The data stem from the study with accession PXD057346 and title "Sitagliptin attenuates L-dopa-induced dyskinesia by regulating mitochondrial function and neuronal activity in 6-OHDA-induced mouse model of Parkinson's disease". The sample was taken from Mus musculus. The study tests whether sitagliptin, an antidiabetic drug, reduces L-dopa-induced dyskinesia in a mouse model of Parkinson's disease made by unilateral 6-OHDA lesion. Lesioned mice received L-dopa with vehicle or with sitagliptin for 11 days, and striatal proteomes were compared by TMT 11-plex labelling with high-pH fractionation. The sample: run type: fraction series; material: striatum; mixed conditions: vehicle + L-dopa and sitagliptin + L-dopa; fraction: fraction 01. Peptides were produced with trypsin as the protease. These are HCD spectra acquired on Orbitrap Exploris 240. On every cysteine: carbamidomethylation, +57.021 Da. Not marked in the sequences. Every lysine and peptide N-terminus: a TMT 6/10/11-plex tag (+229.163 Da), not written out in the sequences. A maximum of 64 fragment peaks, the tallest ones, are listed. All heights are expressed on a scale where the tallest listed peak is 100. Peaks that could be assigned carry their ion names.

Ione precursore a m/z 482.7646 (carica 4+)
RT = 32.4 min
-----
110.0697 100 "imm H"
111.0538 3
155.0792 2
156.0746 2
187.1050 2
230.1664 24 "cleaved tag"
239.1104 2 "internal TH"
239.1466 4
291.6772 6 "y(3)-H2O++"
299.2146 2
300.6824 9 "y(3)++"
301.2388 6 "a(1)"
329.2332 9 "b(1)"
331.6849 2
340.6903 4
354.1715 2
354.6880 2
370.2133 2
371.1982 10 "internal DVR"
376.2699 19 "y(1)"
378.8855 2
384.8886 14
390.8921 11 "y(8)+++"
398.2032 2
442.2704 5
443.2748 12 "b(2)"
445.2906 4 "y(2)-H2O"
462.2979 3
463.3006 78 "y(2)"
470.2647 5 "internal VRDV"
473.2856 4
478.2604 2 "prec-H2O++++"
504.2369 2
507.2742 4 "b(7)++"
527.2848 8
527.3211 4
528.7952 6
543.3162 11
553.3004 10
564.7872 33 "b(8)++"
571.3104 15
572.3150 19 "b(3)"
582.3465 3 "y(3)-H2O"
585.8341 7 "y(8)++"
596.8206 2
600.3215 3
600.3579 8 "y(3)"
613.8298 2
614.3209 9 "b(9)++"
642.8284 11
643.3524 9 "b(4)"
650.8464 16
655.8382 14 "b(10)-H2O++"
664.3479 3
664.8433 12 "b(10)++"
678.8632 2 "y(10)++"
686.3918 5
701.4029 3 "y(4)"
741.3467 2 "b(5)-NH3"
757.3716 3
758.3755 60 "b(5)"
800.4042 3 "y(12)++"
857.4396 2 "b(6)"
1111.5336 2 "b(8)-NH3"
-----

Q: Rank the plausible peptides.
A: VNEADVRDVTHSK [99%]

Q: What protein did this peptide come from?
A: Disks large homolog 1 (Dlg1, Q811D0), residues 279 to 291.

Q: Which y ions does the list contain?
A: y1, y2, y3, y4, y8, y10 and y12.

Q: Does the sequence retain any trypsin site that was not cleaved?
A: Cleavage was missed after R7, for a total of 1.